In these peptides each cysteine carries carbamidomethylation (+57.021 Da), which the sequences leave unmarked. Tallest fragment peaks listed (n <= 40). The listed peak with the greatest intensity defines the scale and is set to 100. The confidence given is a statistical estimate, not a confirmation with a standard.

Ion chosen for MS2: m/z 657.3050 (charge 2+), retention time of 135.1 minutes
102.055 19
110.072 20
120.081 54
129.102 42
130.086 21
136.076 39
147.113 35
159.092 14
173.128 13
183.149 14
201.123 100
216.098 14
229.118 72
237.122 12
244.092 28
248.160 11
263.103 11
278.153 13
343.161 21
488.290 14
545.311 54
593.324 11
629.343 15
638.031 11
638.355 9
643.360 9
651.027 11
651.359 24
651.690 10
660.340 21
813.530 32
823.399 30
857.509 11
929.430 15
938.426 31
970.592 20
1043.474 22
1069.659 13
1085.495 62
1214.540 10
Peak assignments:
147.113 → y1
278.153 → y2
488.290 → y4
545.311 → y5
660.340 → y6
823.399 → y7
938.426 → y8
1085.495 → y9
1214.540 → y10
229.118 → b2
129.102 → y1-H2O
130.086 → y1-NH3
201.123 → a2
263.103 → int FD
102.055 → immonium E
120.081 → immonium F
136.076 → immonium Y
Likeliest peptide: VEFDYDGPLMK (secure, 99%)
Mods: none | Molecular formula: C60H88N12O19S | Error: -4.2 ppm | Share of listed intensity explained: 64% | Bond coverage: 9 of 10 | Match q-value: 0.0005 | Protein: 4-aminobutyrate aminotransferase, mitochondrial (ABAT, P80404) | Protein's organism: Homo sapiens | Precursor neutral mass: 1312.595 Da | Residues whose order the peaks leave open: P8-L9

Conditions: Sample from Homo sapiens. The sample: material: brain; extract: sarkosyl-insoluble fraction; method: label-free LC-MS/MS, Q Exactive Plus. Digestion: trypsin. Fragmentation by HCD.